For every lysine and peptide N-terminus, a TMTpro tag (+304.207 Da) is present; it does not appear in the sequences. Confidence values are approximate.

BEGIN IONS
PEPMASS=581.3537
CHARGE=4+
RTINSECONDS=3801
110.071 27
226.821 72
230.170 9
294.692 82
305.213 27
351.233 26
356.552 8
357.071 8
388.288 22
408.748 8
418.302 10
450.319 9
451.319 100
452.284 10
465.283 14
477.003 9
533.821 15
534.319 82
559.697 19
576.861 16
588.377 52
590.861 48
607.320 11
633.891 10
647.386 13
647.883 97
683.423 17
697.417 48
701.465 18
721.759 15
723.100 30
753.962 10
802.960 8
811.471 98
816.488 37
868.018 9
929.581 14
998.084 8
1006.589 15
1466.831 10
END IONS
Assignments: 451.32 is y1 +K, 588.38 is y2 +H, 294.69 is y2++, 701.47 is y3 +L, 351.23 is y3++, 816.49 is y4 +D, 408.75 is y4++, 534.32 is b4++, 590.86 is b5++ +L, 647.88 is b6++ +N, 697.42 is b7++ +V, 753.96 is b8++ +I, 811.47 is b9++ +D, 868.02 is b10++ +L, 802.96 is b9-NH3++, 110.07 is imm. H, 305.21 is intact tag
Proposed peptide: SENKLNVIDLHK, probability 99%
Calculated mass: 2321.3889 Da; Precursor mass error: -1.4 ppm; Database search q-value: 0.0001; Neutral mass: 2321.386 Da; Order not shown by the fragments: S1-K4

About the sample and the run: Digested with trypsin. Measurements were performed with Orbitrap Fusion Lumos as the instrument.